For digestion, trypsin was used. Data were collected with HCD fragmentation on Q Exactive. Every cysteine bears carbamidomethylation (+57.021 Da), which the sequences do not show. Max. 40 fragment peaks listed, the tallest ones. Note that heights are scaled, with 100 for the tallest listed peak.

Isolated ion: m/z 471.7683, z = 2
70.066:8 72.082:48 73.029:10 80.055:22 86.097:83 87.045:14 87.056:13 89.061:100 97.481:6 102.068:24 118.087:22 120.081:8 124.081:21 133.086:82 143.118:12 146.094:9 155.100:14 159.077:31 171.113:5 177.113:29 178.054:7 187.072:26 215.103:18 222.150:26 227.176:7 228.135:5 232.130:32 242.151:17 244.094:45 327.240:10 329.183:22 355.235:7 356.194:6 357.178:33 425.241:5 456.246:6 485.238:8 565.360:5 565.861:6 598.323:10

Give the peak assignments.
y1: 118.087
y2: 232.130
b2: 187.072
b3: 244.094
b4: 357.178
b7: 598.323
y2-NH3: 215.103
y5-NH3: 456.246
a2: 159.077
a4: 329.183
int. GI-CO: 143.118
int. GI: 171.113
int. II: 227.176
int. LN: 228.135
int. AGI: 242.151
int. AGII: 355.235
int. AGLN: 356.194
imm. V: 72.082
imm. L/I: 86.097
imm. N: 87.056

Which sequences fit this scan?
DAGIIAGLNV [0.99]

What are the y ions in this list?
y1 and y2.

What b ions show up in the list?
b2, b3, b4 and b7.

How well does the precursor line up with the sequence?
The calculated m/z is 471.7664, so the error is +4.1 ppm.